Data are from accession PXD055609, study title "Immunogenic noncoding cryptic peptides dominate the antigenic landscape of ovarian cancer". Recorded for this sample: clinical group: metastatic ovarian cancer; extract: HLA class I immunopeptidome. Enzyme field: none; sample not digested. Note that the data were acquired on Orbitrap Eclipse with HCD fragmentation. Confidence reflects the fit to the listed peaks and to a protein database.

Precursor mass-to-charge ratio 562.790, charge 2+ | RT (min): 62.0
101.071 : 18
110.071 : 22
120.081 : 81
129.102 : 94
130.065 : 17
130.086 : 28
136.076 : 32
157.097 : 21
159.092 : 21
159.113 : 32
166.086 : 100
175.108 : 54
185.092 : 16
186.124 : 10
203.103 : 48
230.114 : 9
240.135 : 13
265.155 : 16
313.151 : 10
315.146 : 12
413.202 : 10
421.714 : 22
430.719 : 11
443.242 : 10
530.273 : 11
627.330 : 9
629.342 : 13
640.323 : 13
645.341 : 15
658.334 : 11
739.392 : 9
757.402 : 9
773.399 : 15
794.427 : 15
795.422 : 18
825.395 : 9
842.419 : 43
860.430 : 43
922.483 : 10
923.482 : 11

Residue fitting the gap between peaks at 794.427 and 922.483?
The observed gap, 128.056, agrees with the residue mass of glutamine (Q), 128.059.

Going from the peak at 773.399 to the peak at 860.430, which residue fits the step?
The residue matching the gap of 87.031 is serine (S), residue mass 87.032.

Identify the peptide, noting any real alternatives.
TTQKWQSVF
Probability: 99%

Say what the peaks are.
imm Q: 101.071
imm F: 120.081
imm W: 159.092
y1: 166.086
a2: 175.108
b2-18: 185.092
b2: 203.103
int TQ: 230.114
y2: 265.155
b3-18: 313.151
int WQ: 315.146
b7-18(2+): 421.714
b7(2+): 430.719
int QKW: 443.242
int KWQS: 530.273
b5-18: 627.330
b5: 645.341
b6: 773.399
y6: 794.427
b7-18: 842.419
b7: 860.430
y7: 922.483
y7+i: 923.482

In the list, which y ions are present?
y1, y2, y6 and y7.

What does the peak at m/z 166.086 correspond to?
At m/z 166.086 the ion is y1, which denotes the last residue (F), charge 1+.